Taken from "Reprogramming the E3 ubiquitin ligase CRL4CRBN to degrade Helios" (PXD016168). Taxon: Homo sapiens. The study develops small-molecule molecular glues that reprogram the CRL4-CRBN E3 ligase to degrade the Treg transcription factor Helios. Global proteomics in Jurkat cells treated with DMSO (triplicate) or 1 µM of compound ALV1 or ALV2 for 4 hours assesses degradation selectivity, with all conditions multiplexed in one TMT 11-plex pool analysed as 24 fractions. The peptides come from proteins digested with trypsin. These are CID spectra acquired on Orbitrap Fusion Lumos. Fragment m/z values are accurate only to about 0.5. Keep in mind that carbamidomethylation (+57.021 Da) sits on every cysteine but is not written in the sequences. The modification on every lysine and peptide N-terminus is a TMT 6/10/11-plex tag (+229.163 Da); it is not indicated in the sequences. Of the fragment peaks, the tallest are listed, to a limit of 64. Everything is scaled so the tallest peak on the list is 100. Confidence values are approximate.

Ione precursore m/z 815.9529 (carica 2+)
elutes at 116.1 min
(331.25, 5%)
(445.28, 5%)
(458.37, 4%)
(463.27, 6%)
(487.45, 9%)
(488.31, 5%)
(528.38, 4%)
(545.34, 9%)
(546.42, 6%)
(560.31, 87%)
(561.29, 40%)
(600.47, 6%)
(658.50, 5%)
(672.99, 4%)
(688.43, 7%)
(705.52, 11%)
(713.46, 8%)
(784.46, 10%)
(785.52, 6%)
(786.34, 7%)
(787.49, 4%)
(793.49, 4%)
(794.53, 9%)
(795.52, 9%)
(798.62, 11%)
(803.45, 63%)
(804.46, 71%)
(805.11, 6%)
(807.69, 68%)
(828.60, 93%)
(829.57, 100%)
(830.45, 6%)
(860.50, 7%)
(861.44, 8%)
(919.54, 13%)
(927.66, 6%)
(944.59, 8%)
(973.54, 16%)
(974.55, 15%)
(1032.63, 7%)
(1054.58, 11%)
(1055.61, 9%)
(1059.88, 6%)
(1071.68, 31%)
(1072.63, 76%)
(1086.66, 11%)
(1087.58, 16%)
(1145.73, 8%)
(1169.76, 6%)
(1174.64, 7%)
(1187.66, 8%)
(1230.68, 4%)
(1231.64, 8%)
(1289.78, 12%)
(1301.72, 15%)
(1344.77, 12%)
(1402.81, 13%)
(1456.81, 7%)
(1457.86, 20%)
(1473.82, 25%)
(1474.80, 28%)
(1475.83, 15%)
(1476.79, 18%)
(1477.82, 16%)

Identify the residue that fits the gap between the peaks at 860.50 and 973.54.
Between the peaks lies a gap of 113.04, matching leucine or isoleucine (L/I), for which the residue mass is 113.08.

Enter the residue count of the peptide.
13 residues long.

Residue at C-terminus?
Arginine, i.e. R.

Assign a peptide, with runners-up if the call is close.
TNDQDGLISGILR
Confidence in the match: confident

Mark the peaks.
828.60 y(8), 560.31 b(3), 803.45 b(5), 561.29 b(3) M+1, 1071.68 y(10), 973.54 b(7), 1086.66 b(8), 1054.58 y(10)-NH3, 545.34 y(5), 1145.73 a(9), 786.34 b(5)-NH3, 1456.81 b(12), 860.50 b(6), 688.43 b(4), 1169.76 y(11)-NH3, 331.25 b(1), 445.28 b(2), 658.50 y(6), 1230.68 b(10), 528.38 y(5)-NH3, 458.37 y(4), 787.49 b(5)-NH3 M+1

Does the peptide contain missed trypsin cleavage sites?
No, none.

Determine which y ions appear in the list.
y4, y5, y6, y8 and y10.

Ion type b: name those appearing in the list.
b1, b2, b3, b4, b5, b6, b7, b8, b10 and b12.

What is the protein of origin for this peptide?
TBC1 domain family member 15 (TBC1D15, Q8TC07), residues 27 to 39.